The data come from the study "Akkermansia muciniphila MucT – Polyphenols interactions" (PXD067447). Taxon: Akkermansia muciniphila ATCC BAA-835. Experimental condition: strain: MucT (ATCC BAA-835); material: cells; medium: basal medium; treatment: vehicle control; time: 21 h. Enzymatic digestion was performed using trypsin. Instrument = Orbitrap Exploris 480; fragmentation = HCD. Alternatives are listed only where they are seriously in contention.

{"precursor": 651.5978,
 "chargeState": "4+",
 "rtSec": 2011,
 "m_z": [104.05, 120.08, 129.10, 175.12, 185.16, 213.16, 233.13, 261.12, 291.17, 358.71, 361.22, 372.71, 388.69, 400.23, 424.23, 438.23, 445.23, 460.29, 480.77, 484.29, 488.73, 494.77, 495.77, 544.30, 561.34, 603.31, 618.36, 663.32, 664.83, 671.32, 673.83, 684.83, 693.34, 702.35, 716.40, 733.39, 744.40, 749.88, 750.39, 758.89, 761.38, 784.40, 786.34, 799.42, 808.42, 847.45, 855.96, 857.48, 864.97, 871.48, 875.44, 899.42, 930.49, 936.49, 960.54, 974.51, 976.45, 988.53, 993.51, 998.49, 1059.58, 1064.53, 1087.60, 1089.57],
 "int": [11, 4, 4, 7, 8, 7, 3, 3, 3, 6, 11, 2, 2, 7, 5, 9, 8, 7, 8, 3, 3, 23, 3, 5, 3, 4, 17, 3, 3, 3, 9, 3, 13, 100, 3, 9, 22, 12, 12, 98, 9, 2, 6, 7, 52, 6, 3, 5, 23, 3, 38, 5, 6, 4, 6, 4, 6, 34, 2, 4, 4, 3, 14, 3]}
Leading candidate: LDRVPYMLVLGQREAEDGTVSVR
Certainty: almost certain, 99%
Mods: none | Chemical formula: C112H187N33O36S | Monoisotopic mass: 2602.3537 Da | Precursor error: +3.2 ppm | Backbone bonds with an ion: 15 of 22 | Protein's organism: Akkermansia muciniphila | Residues the ladder does not order: L1-V4, Q12-A15, S21-V22
Interpreted peaks: 104.05 (immonium M) | 175.12 (y1) | 185.16 (int LV-CO) | 213.16 (int LV) | 233.13 (int PY-CO) | 261.12 (int PY) | 291.17 (b5²⁺) | 361.22 (y3) | 372.71 (b6²⁺) | 438.23 (b7²⁺) | 460.29 (y4) | 484.29 (b4) | 494.77 (b8²⁺) | 544.30 (b9²⁺) | 561.34 (y5) | 618.36 (y6) | 664.83 (y12-H2O²⁺) | 673.83 (y12²⁺) | 693.34 (y13-H2O²⁺) | 702.35 (y13²⁺) | 716.40 (a6) | 733.39 (y7) | 744.40 (b6) | 749.88 (y14-H2O²⁺) | 750.39 (y14-H2O²⁺ M+1) | 758.89 (y14²⁺) | 799.42 (y15-H2O²⁺) | 808.42 (y15²⁺) | 847.45 (a7) | 855.96 (y16-H2O²⁺) | 864.97 (y16²⁺) | 871.48 (b15²⁺) | 875.44 (b7) | 930.49 (y17²⁺) | 960.54 (a8) | 988.53 (b8) | 993.51 (b17²⁺) | 1087.60 (b9)